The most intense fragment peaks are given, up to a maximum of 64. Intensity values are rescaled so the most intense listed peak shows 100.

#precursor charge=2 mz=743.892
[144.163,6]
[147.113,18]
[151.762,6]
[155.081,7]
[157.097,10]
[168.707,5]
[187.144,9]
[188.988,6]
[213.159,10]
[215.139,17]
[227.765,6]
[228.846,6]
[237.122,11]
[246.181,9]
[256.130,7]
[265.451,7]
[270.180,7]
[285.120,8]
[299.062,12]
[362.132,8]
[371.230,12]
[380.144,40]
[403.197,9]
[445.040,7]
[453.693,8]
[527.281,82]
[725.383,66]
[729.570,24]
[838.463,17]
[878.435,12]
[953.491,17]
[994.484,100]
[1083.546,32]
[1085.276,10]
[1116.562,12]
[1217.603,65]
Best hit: GVITYDLPTPPGEK
ID confidence: firm, 99%
Molecular formula: C68H107N15O22 | Theoretical neutral mass: 1485.7715 Da | Matched intensity: 58% | Backbone bonds with an ion: 8 of 13 | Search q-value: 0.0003 | Taxon: Mus musculus | Cleavage: one end was not made by the enzyme
Peak identities:
- y1 +K, 147.113
- y5, 527.281
- y7 +PT, 725.383
- y8 +L, 838.463
- y9 +D, 953.491
- y10 +Y, 1116.562
- y11 +T, 1217.603
- b2 +GV, 157.097
- b3 +I, 270.180
- b4 +T, 371.230
- internal PG, 155.081
- internal IT-CO, 187.144
- internal VI, 213.159
- internal IT, 215.139
- internal TYD-H2O, 362.132
- internal TYD, 380.144

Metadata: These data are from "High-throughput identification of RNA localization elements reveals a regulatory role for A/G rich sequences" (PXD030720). Sample from Mus musculus. Sample details: material: RNA pull-down eluate from differentiated neuronal cell lysate; extract: desthiobiotinylated RNA affinity purification. Peptides were produced with trypsin as the protease. Instrument | Q Exactive HF. The peak lists were processed by MaxQuant, which moves fragments of known charge to their 1+ m/z.